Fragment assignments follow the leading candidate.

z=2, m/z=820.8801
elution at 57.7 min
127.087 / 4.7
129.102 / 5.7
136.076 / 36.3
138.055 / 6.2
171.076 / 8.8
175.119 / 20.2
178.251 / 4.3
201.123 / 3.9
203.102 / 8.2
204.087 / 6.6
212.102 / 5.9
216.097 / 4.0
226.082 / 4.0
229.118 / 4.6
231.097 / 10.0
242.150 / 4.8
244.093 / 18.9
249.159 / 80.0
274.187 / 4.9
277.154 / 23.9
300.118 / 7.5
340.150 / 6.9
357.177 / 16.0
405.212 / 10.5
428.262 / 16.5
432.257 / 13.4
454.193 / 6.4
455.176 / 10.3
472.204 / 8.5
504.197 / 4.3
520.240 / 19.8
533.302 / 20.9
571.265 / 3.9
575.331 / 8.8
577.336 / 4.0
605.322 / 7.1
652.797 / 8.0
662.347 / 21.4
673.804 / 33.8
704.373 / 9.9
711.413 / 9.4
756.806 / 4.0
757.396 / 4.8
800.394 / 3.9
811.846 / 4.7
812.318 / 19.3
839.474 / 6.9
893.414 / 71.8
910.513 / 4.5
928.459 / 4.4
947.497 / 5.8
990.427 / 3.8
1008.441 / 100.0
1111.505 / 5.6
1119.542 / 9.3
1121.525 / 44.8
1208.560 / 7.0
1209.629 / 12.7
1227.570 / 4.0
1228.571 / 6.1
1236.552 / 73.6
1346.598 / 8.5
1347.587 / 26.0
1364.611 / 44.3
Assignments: 175.119 (y1); 274.187 (y2); 432.257 (y4); 533.302 (y5); 662.347 (y6); 893.414 (y8); 1008.441 (y9); 1121.525 (y10); 1236.552 (y11); 1364.611 (y12); 277.154 (b2); 405.212 (b3); 520.240 (b4); 990.427 (y9-18); 1346.598 (y12-18); 1347.587 (y12-17); 673.804 (y12-18^2+); 249.159 (a2); 201.123 (internal-TV); 203.102 (internal-ET-28); 216.097 (internal-QD-28); 229.118 (internal-DL); 231.097 (internal-ET); 242.150 (internal-IQ); 244.093 (internal-QD); 357.177 (internal-IQD); 472.204 (internal-QDLD); 136.076 (immonium Y)
Candidate sequences:
  YIQDLDAC[Carbamidomethyl]ETGTVR: 0.99
Formula: C68H109N19O26S | Monoisotopic mass: 1639.7512 Da | Precursor error: -3.4 ppm | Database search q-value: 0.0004 | From protein: C3 and PZP-like alpha-2-macroglobulin domain-containing protein 8 (CPAMD8, Q8IZJ3) | Position in protein: 238-251 | Protein's organism: Homo sapiens | Observed mass: 1639.746 Da | Order not shown by the fragments: Y1-I2, A7-C8, G11-T12

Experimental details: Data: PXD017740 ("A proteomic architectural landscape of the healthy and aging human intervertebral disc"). This sample is of Homo sapiens origin. Recorded for this sample: material: intervertebral disc; extract: 4M guanidine hydrochloride extract, tryptic peptides; fraction: high pH reversed-phase fraction 2. The peptides come from proteins digested with trypsin. How were the spectra acquired? On Orbitrap Fusion Lumos, using HCD.